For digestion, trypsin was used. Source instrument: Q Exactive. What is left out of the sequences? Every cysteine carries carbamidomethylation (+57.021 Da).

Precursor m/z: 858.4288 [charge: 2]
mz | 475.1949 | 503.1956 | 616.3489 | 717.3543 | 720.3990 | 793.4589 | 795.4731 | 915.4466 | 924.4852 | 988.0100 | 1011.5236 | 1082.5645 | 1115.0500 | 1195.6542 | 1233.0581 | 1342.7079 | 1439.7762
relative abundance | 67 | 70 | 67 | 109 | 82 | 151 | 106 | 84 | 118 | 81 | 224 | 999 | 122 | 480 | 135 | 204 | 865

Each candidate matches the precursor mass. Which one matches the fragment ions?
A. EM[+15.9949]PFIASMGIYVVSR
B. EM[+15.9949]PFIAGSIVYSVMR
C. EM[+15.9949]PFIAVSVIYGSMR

A (EM[+15.9949]PFIASMGIYVVSR). Matched b and y ions stand at 8 for A, 6 for B and 6 for C.

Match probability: 99%
Fragment matches: 503.1956 b4-H2O, 720.3990 y13++, 793.4589 y7, 924.4852 y8, 1011.5236 y9, 1082.5645 y10, 1195.6542 y11, 1342.7079 y12, 1439.7762 y13